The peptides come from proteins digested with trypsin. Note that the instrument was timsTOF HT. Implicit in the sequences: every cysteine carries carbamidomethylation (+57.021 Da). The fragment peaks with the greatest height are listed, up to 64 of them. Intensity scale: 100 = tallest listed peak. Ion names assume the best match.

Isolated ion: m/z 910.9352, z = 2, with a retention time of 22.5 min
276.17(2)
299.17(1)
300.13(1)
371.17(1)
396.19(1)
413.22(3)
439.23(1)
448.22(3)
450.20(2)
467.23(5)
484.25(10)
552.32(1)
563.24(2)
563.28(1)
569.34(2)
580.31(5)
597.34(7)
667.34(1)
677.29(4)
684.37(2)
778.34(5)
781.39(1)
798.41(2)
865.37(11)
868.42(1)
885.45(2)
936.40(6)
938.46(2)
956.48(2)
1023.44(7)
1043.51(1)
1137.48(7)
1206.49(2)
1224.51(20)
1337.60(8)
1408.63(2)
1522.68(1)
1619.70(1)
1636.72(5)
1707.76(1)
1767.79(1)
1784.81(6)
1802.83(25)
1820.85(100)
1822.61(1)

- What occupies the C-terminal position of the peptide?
  Arginine, R.

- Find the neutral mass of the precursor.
  1819.856 Da, the result of (m/z minus 1.00728) times 2.

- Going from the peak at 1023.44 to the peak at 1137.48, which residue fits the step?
  Spacing 114.04 -> asparagine (N), residue mass 114.04.

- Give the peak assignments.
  {"276.17": "y(2)", "299.17": "b(3)", "300.13": "internal-ANN", "371.17": "internal-ANNA", "396.19": "b(4)-NH3", "413.22": "b(4)", "448.22": "y(4)", "467.23": "b(5)-NH3", "484.25": "b(5)", "563.24": "y(5)", "569.34": "a(6)", "580.31": "b(6)-NH3", "597.34": "b(6)", "667.34": "b(7)-NH3", "677.29": "y(6)", "684.37": "b(7)", "778.34": "y(7)", "781.39": "b(8)-NH3", "798.41": "b(8)", "865.37": "y(8)", "868.42": "b(9)-NH3", "885.45": "b(9)", "936.40": "y(9)", "956.48": "b(10)", "1023.44": "y(10)", "1043.51": "b(11)", "1137.48": "y(11)", "1224.51": "y(12)", "1337.60": "y(13)", "1408.63": "y(14)", "1522.68": "y(15)", "1619.70": "y(16)-NH3", "1636.72": "y(16)", "1707.76": "y(17)", "1820.85": "p"}

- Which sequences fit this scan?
  - LANNALSNSASTNDGDTR (confidence 0.90)

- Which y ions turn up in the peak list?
  y2, y4, y5, y6, y7, y8, y9, y10, y11, y12, y13, y14, y15, y16 and y17.

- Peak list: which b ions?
  b3, b4, b5, b6, b7, b8, b9, b10 and b11.

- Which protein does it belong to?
  GEVED domain-containing protein (D1632_15945, A0A3M7LAN5), residues 1209 to 1226; it is shared, with other genes numbering 1.